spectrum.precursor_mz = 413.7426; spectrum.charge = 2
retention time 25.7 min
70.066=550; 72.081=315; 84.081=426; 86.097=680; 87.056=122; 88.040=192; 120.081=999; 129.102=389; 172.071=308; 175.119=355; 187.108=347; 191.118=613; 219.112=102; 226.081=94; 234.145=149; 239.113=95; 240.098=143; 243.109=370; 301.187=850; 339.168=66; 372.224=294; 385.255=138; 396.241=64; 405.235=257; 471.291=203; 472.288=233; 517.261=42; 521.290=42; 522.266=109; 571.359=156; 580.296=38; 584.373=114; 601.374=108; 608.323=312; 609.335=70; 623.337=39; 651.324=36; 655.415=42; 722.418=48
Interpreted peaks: 70.066 imm P, 72.081 imm V, 84.081 imm K-NH3, 86.097 imm L/I, 87.056 a1, 129.102 y1-H2O, 172.071 b2, 187.108 y2-NH3, 226.081 b3-NH3, 243.109 b3, 301.187 y3, 339.168 b4-NH3, 372.224 y4, 471.291 y5, 584.373 y6, 655.415 y7
Match: NGAIVAPGK
Match confidence: 99%
Elemental formula: C36H63N11O11
Calculated monoisotopic mass: 825.4709 Da
Error: -0.2 ppm
Cleavages seen: 5 of 8
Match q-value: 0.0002
Species: Mus musculus
Observed mass: 825.471 Da
Residues the ladder does not order: N1-G2, P7-K9

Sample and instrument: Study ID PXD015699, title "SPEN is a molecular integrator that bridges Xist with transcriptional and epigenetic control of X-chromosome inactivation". Organism of origin: Mus musculus. Sample conditions: material: nuclear extract; extract: GFP-trap immunoprecipitate. The protease here was trypsin. Acquired on Q Exactive HF-X with HCD.